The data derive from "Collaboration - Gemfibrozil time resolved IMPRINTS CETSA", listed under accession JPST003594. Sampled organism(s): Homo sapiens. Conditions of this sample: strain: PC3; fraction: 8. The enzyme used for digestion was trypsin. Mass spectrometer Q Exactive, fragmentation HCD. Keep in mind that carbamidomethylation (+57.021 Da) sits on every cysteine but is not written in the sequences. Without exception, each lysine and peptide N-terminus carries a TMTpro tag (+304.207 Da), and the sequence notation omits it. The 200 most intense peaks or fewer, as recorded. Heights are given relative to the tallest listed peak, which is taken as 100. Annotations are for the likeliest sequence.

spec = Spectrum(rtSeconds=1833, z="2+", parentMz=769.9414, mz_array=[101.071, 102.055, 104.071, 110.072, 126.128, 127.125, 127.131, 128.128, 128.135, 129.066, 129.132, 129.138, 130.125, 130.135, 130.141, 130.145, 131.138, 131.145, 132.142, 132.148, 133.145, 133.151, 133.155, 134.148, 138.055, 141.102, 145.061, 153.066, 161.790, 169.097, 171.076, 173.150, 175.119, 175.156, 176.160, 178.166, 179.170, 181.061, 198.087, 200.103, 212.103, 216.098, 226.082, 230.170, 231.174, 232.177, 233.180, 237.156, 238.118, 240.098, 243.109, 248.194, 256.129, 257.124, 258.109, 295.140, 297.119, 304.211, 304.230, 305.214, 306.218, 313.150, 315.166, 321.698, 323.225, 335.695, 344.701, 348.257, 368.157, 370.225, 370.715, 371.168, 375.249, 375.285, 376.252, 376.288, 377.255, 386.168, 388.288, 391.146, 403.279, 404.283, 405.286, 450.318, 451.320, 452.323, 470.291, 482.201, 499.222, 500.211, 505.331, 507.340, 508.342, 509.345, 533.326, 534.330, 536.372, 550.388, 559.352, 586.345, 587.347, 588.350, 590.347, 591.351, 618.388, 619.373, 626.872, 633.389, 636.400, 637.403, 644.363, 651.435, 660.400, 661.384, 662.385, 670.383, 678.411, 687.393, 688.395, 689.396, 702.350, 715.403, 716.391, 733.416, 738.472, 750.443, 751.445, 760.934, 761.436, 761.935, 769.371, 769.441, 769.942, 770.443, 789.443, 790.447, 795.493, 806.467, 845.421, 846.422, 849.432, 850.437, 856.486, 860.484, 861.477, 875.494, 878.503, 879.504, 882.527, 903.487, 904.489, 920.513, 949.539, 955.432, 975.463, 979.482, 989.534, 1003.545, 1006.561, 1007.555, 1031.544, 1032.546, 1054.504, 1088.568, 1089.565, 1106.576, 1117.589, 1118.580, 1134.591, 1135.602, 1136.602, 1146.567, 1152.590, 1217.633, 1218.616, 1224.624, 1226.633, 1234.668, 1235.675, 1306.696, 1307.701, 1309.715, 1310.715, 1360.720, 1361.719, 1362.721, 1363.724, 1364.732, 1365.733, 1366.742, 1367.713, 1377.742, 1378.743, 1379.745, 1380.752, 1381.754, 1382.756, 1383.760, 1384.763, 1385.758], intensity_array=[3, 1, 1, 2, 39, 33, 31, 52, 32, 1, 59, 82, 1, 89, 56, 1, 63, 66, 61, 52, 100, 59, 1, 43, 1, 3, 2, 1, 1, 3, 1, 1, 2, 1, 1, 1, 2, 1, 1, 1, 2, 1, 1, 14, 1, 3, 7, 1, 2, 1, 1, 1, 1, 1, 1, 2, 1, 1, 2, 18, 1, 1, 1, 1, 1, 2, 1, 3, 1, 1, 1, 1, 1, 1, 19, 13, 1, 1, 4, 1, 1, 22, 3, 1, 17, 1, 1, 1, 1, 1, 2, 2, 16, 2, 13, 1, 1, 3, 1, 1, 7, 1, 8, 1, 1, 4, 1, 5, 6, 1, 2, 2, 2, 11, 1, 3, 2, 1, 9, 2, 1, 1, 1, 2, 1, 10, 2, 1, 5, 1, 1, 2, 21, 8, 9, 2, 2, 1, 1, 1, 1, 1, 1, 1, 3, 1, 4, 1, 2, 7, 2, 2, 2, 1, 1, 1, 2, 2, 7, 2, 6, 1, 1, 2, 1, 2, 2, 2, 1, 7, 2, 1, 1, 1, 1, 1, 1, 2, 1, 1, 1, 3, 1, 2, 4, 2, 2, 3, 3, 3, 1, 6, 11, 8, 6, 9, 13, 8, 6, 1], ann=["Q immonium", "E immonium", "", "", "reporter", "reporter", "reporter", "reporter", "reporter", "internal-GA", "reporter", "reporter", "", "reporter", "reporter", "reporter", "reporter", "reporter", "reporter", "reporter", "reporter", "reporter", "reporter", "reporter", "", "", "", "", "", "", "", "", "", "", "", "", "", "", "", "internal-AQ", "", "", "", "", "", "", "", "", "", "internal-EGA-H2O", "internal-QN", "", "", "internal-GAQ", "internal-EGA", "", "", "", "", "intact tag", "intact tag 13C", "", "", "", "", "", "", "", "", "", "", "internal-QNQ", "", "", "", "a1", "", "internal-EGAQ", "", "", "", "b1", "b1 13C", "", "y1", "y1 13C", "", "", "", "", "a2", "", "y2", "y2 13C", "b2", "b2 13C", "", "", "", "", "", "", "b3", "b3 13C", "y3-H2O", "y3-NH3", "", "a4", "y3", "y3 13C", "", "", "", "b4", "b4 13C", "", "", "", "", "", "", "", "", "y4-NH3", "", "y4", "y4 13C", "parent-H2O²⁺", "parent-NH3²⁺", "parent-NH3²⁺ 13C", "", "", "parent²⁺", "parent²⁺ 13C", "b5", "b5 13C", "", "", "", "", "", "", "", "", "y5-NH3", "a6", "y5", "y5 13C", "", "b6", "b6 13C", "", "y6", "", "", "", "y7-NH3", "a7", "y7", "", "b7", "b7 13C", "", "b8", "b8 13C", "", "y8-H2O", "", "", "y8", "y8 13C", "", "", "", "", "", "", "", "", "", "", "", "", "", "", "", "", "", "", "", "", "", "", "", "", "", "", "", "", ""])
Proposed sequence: VEGAQNQGK, secure, 99%
Modifications: only the fixed ones
Calculated monoisotopic mass: 1537.8710 Da
Mass error: -1.8 ppm
Matched intensity: 81%
Cleavages seen: 8 of 8
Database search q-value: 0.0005
Protein match: Ribosome-binding protein 1 (RRBP1, Q9P2E9)
Organism: Homo sapiens
Observed mass: 1537.868 Da
Residues whose order the peaks leave open: none